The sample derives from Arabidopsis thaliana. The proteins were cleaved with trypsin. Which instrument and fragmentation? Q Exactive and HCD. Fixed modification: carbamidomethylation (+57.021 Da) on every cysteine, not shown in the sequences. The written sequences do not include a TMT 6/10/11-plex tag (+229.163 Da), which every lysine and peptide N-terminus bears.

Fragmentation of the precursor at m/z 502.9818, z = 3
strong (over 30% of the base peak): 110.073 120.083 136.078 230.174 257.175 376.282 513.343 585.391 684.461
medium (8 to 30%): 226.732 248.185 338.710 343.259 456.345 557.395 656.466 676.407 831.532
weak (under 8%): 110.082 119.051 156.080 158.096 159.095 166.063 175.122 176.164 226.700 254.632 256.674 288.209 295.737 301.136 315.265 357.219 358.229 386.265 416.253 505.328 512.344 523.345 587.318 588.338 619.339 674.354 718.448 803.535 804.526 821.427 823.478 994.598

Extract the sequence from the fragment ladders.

With a charge of 3+, the precursor at m/z 502.9818 amounts to 1505.924 Da as a neutral molecule.

From the C-terminus, the y series, with water plus one proton (19.018) as its origin:
y1 376.282: +357.264 = K(+229.16)
y2 513.343: +137.061 = H
y3 676.407: +163.064 = Y
y4 823.478: +147.071 = F
Last y ion to MH+: 683.45 = a gap (residues unknown)

The b ladder begins at 1.007 (a proton) and is read from the N-terminus:
b1 343.259: +342.252 = L/I with the terminal +229.16
b2 456.345: +113.086 = L/I
b3 585.391: +129.046 = E
b4 684.461: +99.070 = V
b5 831.532: +147.071 = F
b6 994.598: +163.066 = Y
From the last b ion to the whole peptide (MH+, less water): 494.32 = a mass that would fit H + K(+229.16)

The peptide matched here is LLEVFYHK; its mass is calculated as 1505.901 Da. The masses do not tell L from I, so that choice is not read from the ladders.

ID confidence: 0.99
Ions assigned: 376.28: y1, 513.34: y2, 257.18: y2(2+), 676.41: y3, 338.71: y3(2+), 823.48: y4, 343.26: b1, 456.35: b2, 585.39: b3, 684.46: b4, 831.53: b5, 994.60: b6, 315.27: a1, 557.40: a3, 656.47: a4, 803.54: a5, 301.14: int(YH), 110.07: H immonium, 120.08: F immonium, 136.08: Y immonium, 230.17: tag ion, 804.53: a5 13C